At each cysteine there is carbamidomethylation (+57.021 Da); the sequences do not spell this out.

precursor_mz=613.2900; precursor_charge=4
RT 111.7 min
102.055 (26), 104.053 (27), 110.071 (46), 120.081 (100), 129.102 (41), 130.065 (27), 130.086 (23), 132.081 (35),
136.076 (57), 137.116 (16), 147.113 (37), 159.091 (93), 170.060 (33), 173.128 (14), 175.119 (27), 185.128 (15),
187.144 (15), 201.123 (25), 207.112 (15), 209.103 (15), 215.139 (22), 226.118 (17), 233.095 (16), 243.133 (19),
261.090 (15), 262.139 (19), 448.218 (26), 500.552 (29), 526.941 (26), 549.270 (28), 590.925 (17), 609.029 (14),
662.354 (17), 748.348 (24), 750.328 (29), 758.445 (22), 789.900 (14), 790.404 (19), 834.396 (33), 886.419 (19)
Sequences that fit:
  WQAHLEFTHNHDVGDLTWDK at M+1 (90%)
PTMs: none
Share of listed intensity explained: 53%
Bond coverage: 6 of 19
Source protein: Small G protein signaling modulator 3 (SGSM3, Q96HU1)
Position in protein: 77-96
Protein's organism: Homo sapiens
Observed mass: 2449.131 Da (M+1 peak)
Order taken from the database: W1-V13, G14-D15
Assigned peaks: imm. E at 102.055 | imm. H at 110.071 | imm. F at 120.081 | y1-H2O at 129.102 | y1-NH3 at 130.086 | y1 at 147.113 | imm. W at 159.091 | int(LT-CO) at 187.144 | int(AH) at 209.103 | int(LT) at 215.139 | int(LE) at 243.133 | y2 at 262.139 | y3 at 448.218 | y4 at 549.270 | y5 at 662.354 | b12-NH3^2 at 750.328 | y7 at 834.396

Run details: The sample is from Homo sapiens. Experimental condition: material: prostate tissue, FFPE radical prostatectomy; method: Super-SILAC spike-in standard, Q Exactive; extract: whole cell protein extract, FASP digest, SAX fractionation. Proteolytic enzyme: trypsin. The fragments were produced by HCD.